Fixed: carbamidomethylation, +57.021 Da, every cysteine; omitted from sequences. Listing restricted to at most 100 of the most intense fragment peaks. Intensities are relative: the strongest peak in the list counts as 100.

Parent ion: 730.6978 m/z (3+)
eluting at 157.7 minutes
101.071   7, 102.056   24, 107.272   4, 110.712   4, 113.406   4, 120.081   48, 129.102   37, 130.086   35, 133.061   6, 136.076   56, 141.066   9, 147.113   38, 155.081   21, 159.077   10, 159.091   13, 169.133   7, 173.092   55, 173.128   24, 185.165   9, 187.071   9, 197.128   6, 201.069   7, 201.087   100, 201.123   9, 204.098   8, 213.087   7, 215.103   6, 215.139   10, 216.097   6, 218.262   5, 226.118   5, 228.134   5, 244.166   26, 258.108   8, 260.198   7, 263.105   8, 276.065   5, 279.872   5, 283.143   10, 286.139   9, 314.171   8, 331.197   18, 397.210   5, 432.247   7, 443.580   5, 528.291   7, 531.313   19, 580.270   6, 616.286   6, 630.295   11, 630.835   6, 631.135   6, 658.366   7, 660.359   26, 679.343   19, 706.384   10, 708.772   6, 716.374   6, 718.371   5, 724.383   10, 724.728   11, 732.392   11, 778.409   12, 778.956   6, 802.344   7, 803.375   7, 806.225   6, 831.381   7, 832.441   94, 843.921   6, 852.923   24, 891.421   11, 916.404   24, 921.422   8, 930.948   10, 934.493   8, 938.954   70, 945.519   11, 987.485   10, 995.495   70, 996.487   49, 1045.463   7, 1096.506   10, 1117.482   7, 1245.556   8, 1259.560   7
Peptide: AELGN[+0.9840]SRDWSQITAEVTSPK (98%)
Molecular formula: C93H148N26O35
Theoretical neutral mass: 2189.0600 Da
Mass error: +5.3 ppm
Explained intensity: 57%
Protein: Villin-1 (VIL1, P09327)
Species: Homo sapiens
Measured neutral mass: 2189.072 Da
Residues the ladder does not order: A1-E2, G4-N5, S6-S10, T13-A14
Peak annotations: 147.113 = y1, 244.166 = y2, 331.197 = y3, 432.247 = y4, 531.313 = y5, 660.359 = y6, 832.441 = y8, 945.519 = y9, 852.923 = y15(2+), 938.954 = y17(2+), 995.495 = y18(2+), 201.087 = b2, 314.171 = b3, 1117.482 = b10, 1245.556 = b11, 129.102 = y1-H2O, 130.086 = y1-NH3, 528.291 = y10-H2O(2+), 843.921 = y15-H2O(2+), 173.092 = a2, 173.128 = internal VT-CO, 197.128 = internal IT-H2O, 201.123 = internal VT, 215.139 = internal IT, 216.097 = internal SQ, 286.139 = internal LGN[+0.9840], 101.071 = imm. Q, 102.056 = imm. E, 159.091 = imm. W

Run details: The origin of the sample is Homo sapiens. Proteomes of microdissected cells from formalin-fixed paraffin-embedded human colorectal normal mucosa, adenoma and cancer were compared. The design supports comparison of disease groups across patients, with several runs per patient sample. Experimental condition: material: colorectal tissue, microdissected cells (FFPE); clinical group: normal mucosa. Protease: trypsin. How were the ions fragmented? By HCD.